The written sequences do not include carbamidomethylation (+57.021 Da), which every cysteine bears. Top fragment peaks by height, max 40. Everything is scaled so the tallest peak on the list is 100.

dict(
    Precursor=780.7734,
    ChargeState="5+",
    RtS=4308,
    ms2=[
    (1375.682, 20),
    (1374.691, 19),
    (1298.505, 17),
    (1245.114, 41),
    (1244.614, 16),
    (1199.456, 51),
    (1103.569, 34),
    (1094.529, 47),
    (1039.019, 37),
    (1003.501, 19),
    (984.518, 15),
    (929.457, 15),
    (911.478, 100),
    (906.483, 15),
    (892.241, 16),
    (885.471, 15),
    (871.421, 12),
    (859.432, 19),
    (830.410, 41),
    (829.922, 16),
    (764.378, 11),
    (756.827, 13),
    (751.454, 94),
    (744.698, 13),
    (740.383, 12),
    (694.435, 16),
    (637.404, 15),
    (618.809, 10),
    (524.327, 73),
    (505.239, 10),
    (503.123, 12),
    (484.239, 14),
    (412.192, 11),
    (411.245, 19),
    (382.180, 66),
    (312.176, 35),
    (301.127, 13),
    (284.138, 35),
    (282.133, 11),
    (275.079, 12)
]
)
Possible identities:
  IVGGWECEQHSQPWQAALYHFSTFQCGGILVHR as its M+1 isotope: very likely
Mods: only the fixed ones | Molecular formula: C176H252N50O48S2 | Protein: Kallikrein-1 (KLK1, P06870) | Location: 25-57 | Taxon: Homo sapiens | Measured neutral mass: 3898.831 Da (M+1 peak) | Order not shown by the fragments: I1-Q12, P13-Q15, A17-F21, S22-Q25, H32-R33
Ions assigned: 275.08 = internal CGG, 284.14 = internal PW, 301.13 = internal YH, 312.18 = y2, 411.25 = y3, 412.19 = internal QPW, 524.33 = y4, 637.40 = y5, 694.44 = y6, 751.45 = y7, 911.48 = y8, 1003.50 = y17 2+, 1039.02 = y18 2+, 1094.53 = y19-NH3 2+, 1244.61 = y21 2+, 1245.11 = y21 2+ M+1, 1374.69 = y12, 1375.68 = y12 M+1

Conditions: This sample is of Homo sapiens origin. Sample conditions: material: urine; method: MStern blot, Q Exactive, 75 min gradient, DDA. Cleaved with trypsin. Fragmentation technique: HCD.